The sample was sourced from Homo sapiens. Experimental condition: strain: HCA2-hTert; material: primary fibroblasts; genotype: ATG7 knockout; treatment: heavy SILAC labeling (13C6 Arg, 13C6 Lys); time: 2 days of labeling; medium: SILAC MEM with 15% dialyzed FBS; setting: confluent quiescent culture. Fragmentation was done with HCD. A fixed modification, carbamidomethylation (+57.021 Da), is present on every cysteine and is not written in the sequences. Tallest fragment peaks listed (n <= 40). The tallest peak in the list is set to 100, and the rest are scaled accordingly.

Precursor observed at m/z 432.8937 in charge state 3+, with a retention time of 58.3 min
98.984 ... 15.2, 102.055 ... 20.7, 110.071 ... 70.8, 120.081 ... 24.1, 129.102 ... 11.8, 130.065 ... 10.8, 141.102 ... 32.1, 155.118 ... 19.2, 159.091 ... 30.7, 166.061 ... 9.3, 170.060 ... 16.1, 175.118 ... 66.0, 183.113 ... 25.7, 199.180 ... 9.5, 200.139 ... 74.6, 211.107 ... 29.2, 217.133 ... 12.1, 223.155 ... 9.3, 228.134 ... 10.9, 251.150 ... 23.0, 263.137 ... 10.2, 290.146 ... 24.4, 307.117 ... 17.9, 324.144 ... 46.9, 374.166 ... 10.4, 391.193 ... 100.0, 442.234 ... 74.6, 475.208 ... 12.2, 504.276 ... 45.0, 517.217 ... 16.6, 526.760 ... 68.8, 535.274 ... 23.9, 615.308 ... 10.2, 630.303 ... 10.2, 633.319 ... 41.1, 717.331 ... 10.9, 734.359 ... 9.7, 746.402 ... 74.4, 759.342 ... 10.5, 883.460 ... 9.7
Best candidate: NLWHLEITDR
Estimated confidence: 99%
Modifications: none
Theoretical neutral mass: 1295.6622 Da
Precursor mass error: -2.3 ppm
Explained intensity: 75%
Bonds covered: 8 of 9
Neutral mass: 1295.659 Da
Order not fixed by the main ion series: N1-L2
Peak labels: immonium E 102.055, immonium H 110.071, immonium W 159.091, y1 175.118, a2 200.139, b2-17 211.107, HL-28 internal 223.155, b2 228.134, HL internal 251.150, y2 290.146, WH internal 324.144, y3-17 374.166, y3 391.193, y7^2+ 442.234, y4 504.276, y8-17^2+ 526.760, y8^2+ 535.274, y5-18 615.308, y5 633.319, y6 746.402, y7 883.460